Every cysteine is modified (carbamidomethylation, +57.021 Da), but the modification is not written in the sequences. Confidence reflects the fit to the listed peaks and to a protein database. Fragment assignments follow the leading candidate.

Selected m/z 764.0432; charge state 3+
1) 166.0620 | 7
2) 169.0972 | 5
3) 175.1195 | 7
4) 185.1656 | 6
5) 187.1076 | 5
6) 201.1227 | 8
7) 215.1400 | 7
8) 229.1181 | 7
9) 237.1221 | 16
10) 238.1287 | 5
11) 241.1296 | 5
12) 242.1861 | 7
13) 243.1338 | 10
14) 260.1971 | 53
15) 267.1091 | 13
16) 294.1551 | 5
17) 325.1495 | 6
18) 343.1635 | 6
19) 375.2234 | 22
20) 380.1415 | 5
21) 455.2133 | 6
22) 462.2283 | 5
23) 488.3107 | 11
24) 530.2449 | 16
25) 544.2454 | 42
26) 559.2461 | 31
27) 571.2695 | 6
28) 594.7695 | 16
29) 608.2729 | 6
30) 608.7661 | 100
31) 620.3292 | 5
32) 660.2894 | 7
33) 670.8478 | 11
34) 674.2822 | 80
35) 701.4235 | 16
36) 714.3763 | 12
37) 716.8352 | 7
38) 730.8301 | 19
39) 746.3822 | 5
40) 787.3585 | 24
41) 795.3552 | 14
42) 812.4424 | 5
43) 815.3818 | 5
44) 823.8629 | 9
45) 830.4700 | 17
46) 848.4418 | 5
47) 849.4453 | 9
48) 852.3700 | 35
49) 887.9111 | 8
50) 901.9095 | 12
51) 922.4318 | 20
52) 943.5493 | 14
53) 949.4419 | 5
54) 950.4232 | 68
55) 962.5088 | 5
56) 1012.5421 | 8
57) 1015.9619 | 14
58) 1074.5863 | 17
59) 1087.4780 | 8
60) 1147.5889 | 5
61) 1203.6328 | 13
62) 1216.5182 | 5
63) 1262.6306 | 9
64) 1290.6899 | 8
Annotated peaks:
260.20	y2
375.22	y3
488.31	y4
701.42	y7
830.47	y8
943.55	y9
1074.59	y10
1203.63	y11
670.85	y12++
559.25	b5
674.28	b6
787.36	b7
950.42	b8
1087.48	b9
544.25	b9++
1216.52	b10
608.77	b10++
730.83	b12++
795.36	b13++
823.86	b14++
852.37	b15++
901.91	b16++
1015.96	b18++
242.19	y2-H2O
812.44	y8-H2O
241.13	b2-NH3
949.44	b17-H2O++
922.43	a8
201.12	internal DL-CO
215.14	internal IE-CO
229.12	internal DL
243.13	internal IE
267.11	internal HE
343.16	internal EGGV
What it could be:
1. TREGN(+0.98)DLYHEMIEGGVIDLK, probability 0.95
Theoretical neutral mass: 2289.0947 Da
Cleavages seen: 14 of 19
Protein match: ATP synthase subunit beta, mitochondrial (atp-2, P46561)
Location: 249-268
Species: Caenorhabditis elegans
Precursor neutral mass: 2289.108 Da

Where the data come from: The study covers Caenorhabditis elegans and Homo sapiens. Cleaved with trypsin. Precursors were fragmented using HCD; instrument: Q Exactive HF.